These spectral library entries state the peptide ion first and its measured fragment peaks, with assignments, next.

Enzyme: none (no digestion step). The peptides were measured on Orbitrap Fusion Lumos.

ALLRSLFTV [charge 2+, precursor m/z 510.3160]
  {110.07, 2%}
  {118.09, 14%} y1
  {120.08, 14%} immonium F
  {129.10, 11%}
  {132.10, 1%}
  {136.08, 1%}
  {157.13, 13%} a2
  {173.13, 9%}
  {185.13, 5%} b2
  {199.18, 1%}
  {201.12, 8%} y2-H2O
  {213.16, 1%}
  {219.13, 29%} y2
  {221.13, 2%} internal FT-CO
  {226.15, 2%}
  {229.12, 2%}
  {249.12, 5%} internal FT
  {327.72, 1%} b6²⁺
  {348.19, 4%} y3-H2O
  {366.20, 2%} y3
  {420.98, 1%}
  {437.78, 1%}
  {442.77, 1%} b8-H2O²⁺
  {454.31, 5%} b4
  {466.29, 1%}
  {501.81, 1%}
  {513.35, 1%} a5
  {529.76, 1%}
  {541.34, 5%} b5
  {561.64, 1%}
  {573.34, 1%}
  {580.02, 1%}
  {583.39, 1%}
  {617.38, 1%}
  {617.99, 1%}
  {622.27, 1%}
  {626.43, 23%} a6
  {636.42, 1%} b6-H2O
  {653.45, 2%}
  {654.43, 36%} b6
  {672.43, 1%}
  {674.44, 1%}
  {688.41, 2%}
  {700.41, 3%}
  {704.41, 2%} y6-H2O
  {708.67, 1%}
  {718.43, 3%}
  {722.42, 7%} y6
  {730.46, 1%}
  {736.36, 1%}
  {736.43, 1%}
  {742.59, 1%}
  {745.31, 1%}
  {757.50, 1%}
  {773.50, 45%} a7
  {789.46, 1%}
  {801.50, 100%} b7
  {802.88, 1%}
  {817.49, 11%} y7-H2O
  {819.47, 2%}
  {831.51, 1%}
  {835.50, 27%} y7
  {856.54, 3%}
  {858.52, 12%}
  {874.55, 15%} a8
  {884.53, 18%} b8-H2O
  {902.54, 39%} b8
  {930.57, 2%} y8-H2O
  {948.58, 1%} y8
  {1001.61, 14%}
  {1013.58, 1%}
  {1013.79, 1%}
  {1013.92, 1%}
Confidence in the match: almost certain

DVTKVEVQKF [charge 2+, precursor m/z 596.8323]
  {101.07, 7%} immonium Q
  {110.98, 1%}
  {114.44, 1%}
  {117.01, 1%}
  {119.63, 1%}
  {120.08, 6%} immonium F
  {122.08, 2%}
  {129.10, 100%}
  {136.08, 4%}
  {147.11, 2%}
  {166.09, 5%} y1
  {169.10, 2%}
  {182.08, 3%}
  {185.13, 2%}
  {187.11, 69%} a2
  {201.12, 4%}
  {212.14, 5%}
  {215.10, 21%} b2
  {228.13, 4%}
  {229.12, 3%}
  {230.15, 22%}
  {232.03, 3%}
  {233.87, 2%}
  {239.15, 12%}
  {240.13, 26%}
  {240.84, 2%}
  {257.16, 6%}
  {277.15, 4%} y2-NH3
  {279.87, 2%}
  {293.11, 2%}
  {294.18, 37%} y2
  {306.72, 2%}
  {316.15, 8%} b3
  {317.67, 7%}
  {319.11, 21%}
  {328.18, 4%} internal VEV
  {329.22, 4%} internal VTK
  {339.20, 3%}
  {343.46, 3%}
  {385.12, 3%}
  {389.19, 3%}
  {399.23, 3%}
  {403.13, 5%}
  {404.23, 4%} y3-H2O
  {405.21, 3%} y3-NH3
  {415.17, 6%}
  {422.24, 6%} y3
  {430.14, 9%}
  {433.27, 3%}
  {439.76, 3%}
  {445.25, 3%}
  {448.15, 8%}
  {456.24, 4%} internal VEVQ
  {458.26, 5%} internal TKVE
  {481.27, 4%} y8-NH3²⁺
  {490.28, 6%}
  {497.25, 5%}
  {504.28, 4%} y4-NH3
  {517.25, 3%}
  {521.31, 6%} y4
  {523.30, 5%}
  {523.80, 13%}
  {525.30, 12%} b5-H2O
  {537.28, 12%}
  {538.80, 8%}
  {543.22, 7%}
  {543.31, 19%} b5
  {557.33, 10%}
  {561.23, 6%}
  {578.78, 10%}
  {579.27, 5%}
  {584.34, 5%}
  {587.78, 25%}
  {588.82, 4%}
  {634.33, 92%}
  {650.35, 14%} y5
  {654.34, 6%} b6-H2O
  {656.18, 4%}
  {672.36, 24%} b6
  {681.35, 4%}
  {685.39, 11%}
  {695.41, 4%}
  {732.39, 5%} y6-NH3
  {743.43, 5%} a7
  {749.42, 26%} y6
  {758.46, 3%}
  {771.42, 26%} b7
  {782.40, 4%}
  {796.45, 10%}
  {804.87, 3%}
  {813.48, 15%}
  {877.51, 21%} y7
  {881.47, 5%} b8-H2O
  {882.46, 7%} b8-NH3
  {899.48, 21%} b8
  {978.55, 65%} y8
  {1077.58, 58%}
  {1078.45, 5%}
  {1175.63, 25%}
  {1195.92, 5%}
Confidence in the match: almost certain

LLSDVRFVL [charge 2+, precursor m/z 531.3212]
  {120.08, 5%} immonium F
  {132.10, 3%} y1
  {136.08, 3%}
  {173.13, 2%} internal LS-CO
  {185.16, 1%}
  {199.18, 33%} a2
  {201.12, 1%} internal LS
  {207.11, 2%}
  {227.17, 10%} b2
  {295.16, 1%}
  {416.23, 2%}
  {529.31, 1%}
  {534.34, 3%} y4
  {585.33, 1%}
  {605.30, 2%}
  {628.38, 2%}
  {633.41, 33%} y5
  {676.37, 2%}
  {684.40, 2%} b6
  {704.37, 4%}
  {727.45, 1%}
  {732.40, 2%}
  {733.40, 6%}
  {748.43, 10%} y6
  {767.54, 2%}
  {803.47, 1%} a7
  {817.45, 3%} y7-H2O
  {828.50, 1%}
  {831.47, 4%} b7
  {835.46, 100%} y7
  {845.45, 2%}
  {902.54, 4%} a8
  {912.52, 1%} b8-H2O
  {915.53, 1%}
  {930.53, 8%} b8
  {948.55, 21%} y8
  {958.53, 1%}
  {1003.61, 1%}
  {1043.61, 2%}
Confidence in the match: almost certain

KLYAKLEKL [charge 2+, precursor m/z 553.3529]
  {101.11, 2%} a1
  {103.94, 1%}
  {104.07, 2%}
  {110.07, 4%}
  {116.16, 2%}
  {120.08, 6%}
  {122.08, 5%}
  {125.18, 1%}
  {129.10, 53%}
  {132.10, 3%} y1
  {132.21, 2%}
  {136.08, 10%} immonium Y
  {145.01, 2%}
  {152.43, 2%}
  {155.12, 2%}
  {157.10, 12%}
  {161.79, 2%}
  {163.30, 2%}
  {164.40, 2%}
  {169.13, 5%}
  {171.11, 2%}
  {182.08, 4%}
  {185.09, 10%}
  {185.13, 3%}
  {197.13, 4%}
  {197.16, 6%}
  {205.54, 2%}
  {211.32, 2%}
  {224.17, 5%} b2-H2O
  {242.18, 3%} b2
  {260.20, 8%} y2
  {263.14, 7%}
  {266.80, 2%}
  {284.16, 3%}
  {383.24, 3%}
  {389.24, 3%} y3
  {410.21, 3%}
  {462.23, 3%}
  {476.29, 5%} b4
  {479.29, 5%} b8-NH3²⁺
  {488.31, 4%}
  {502.32, 4%} y4
  {509.75, 1%}
  {534.23, 9%}
  {545.28, 3%}
  {605.33, 8%}
  {659.37, 3%}
  {683.77, 5%}
  {701.45, 8%} y6
  {718.41, 7%}
  {720.33, 6%}
  {733.42, 14%}
  {802.48, 4%}
  {821.38, 24%}
  {846.50, 17%} b7
  {864.52, 55%} y7
  {920.44, 15%}
  {974.60, 24%} b8
  {977.60, 29%} y8
  {992.61, 16%}
  {1012.65, 4%}
  {1017.50, 10%}
  {1088.67, 27%}
  {1105.69, 100%} precursor
Confidence in the match: almost certain

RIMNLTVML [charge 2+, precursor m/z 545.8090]
  {104.05, 19%} immonium M
  {120.08, 2%}
  {129.10, 5%}
  {132.10, 8%} y1
  {136.08, 2%}
  {155.12, 1%}
  {172.07, 1%}
  {173.13, 2%} internal TV-CO
  {200.14, 2%} internal NL-CO
  {201.12, 1%} internal TV
  {203.12, 3%} internal VM-CO
  {215.14, 2%} internal LT
  {217.14, 1%}
  {228.13, 1%} internal NL
  {231.12, 3%} internal VM
  {263.14, 26%} y2
  {319.11, 4%}
  {342.20, 1%}
  {391.74, 1%}
  {401.23, 2%} b3
  {432.19, 3%}
  {515.27, 10%} b4
  {600.36, 3%} a5
  {628.36, 12%} b5
  {685.38, 6%}
  {694.37, 6%}
  {701.41, 3%} a6
  {711.39, 78%} b6-H2O
  {729.40, 40%} b6
  {756.45, 4%}
  {784.45, 9%}
  {800.48, 56%} a7
  {810.46, 6%} b7-H2O
  {811.46, 1%}
  {828.47, 100%} b7
  {863.39, 1%}
  {890.46, 1%}
  {931.52, 12%} a8
  {959.51, 30%} b8
Confidence in the match: almost certain